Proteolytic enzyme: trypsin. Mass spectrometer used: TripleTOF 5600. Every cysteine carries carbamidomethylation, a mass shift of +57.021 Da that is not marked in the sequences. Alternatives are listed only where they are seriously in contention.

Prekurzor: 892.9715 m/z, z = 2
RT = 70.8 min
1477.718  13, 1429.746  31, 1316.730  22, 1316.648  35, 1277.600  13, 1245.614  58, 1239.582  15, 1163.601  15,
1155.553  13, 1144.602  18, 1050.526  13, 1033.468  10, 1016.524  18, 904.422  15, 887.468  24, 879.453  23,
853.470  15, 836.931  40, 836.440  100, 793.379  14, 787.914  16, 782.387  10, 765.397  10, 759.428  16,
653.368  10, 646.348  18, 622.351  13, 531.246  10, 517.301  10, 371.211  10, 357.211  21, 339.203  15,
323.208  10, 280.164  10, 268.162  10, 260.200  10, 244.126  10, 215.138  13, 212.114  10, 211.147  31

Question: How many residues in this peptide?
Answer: Its length is 15 residues.

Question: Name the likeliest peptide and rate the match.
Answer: IPPTVNLQEFEEQIK
Confidence in the match: confident, 99%
Close rivals: -

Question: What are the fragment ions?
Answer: [(836.44, "y14²⁺"), (211.15, "b2"), (646.35, "y5"), (787.91, "y13²⁺"), (1163.60, "y9"), (622.35, "b6"), (1050.53, "y8"), (260.20, "y2"), (517.30, "y4"), (653.37, "int. PTVNLQ")]

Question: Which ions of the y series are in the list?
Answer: y2, y4, y5, y8, y9, y13 and y14.